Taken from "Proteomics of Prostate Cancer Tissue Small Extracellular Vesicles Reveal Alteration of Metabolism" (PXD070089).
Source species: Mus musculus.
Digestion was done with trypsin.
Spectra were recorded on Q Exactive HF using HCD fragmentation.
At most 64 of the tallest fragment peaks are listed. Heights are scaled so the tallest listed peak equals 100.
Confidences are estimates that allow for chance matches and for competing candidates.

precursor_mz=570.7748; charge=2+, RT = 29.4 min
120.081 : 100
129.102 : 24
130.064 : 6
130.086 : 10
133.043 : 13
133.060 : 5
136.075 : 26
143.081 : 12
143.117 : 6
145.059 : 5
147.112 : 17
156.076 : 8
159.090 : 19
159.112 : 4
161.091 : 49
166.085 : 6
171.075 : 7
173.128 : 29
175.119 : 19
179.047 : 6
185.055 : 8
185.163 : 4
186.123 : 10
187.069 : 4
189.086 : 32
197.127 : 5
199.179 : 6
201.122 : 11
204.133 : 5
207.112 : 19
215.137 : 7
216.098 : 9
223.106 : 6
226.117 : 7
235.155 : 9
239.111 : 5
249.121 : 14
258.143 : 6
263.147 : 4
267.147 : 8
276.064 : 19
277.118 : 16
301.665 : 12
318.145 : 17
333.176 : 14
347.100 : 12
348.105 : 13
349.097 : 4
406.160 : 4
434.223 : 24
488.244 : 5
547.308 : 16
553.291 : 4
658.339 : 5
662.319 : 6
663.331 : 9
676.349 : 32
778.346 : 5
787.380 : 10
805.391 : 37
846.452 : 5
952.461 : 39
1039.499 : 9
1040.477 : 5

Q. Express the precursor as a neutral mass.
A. From (m/z − 1.00728) × 2 we get 1139.535 Da.

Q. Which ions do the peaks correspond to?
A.
  147.112 y1 +K
  333.176 y3 +GE
  434.223 y4 +T
  547.308 y5 +L
  676.349 y6 +E
  805.391 y7 +E
  952.461 y8 +F
  1039.499 y9 +S
  189.086 b2 +TS
  129.102 y1-H2O
  130.086 y1-NH3
  258.143 y2-H2O
  658.339 y6-H2O
  787.380 y7-H2O
  171.075 b2-H2O
  318.145 b3-H2O
  161.091 a2
  187.069 internal GE
  197.127 internal LT-H2O
  215.137 internal LT
  249.121 internal FE-CO
  277.118 internal FE
  406.160 internal FEE
  120.081 immonium F

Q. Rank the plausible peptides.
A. TSFEELTGEK (confidence 99%)

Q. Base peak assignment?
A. mz=120.081; ion=immonium F; description=the immonium ion of phenylalanine

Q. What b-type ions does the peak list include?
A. b2.

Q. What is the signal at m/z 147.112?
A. The ion observed at m/z 147.112 is y1. It represents the last residue (K), charge 1+.

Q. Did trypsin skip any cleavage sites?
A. No missed sites.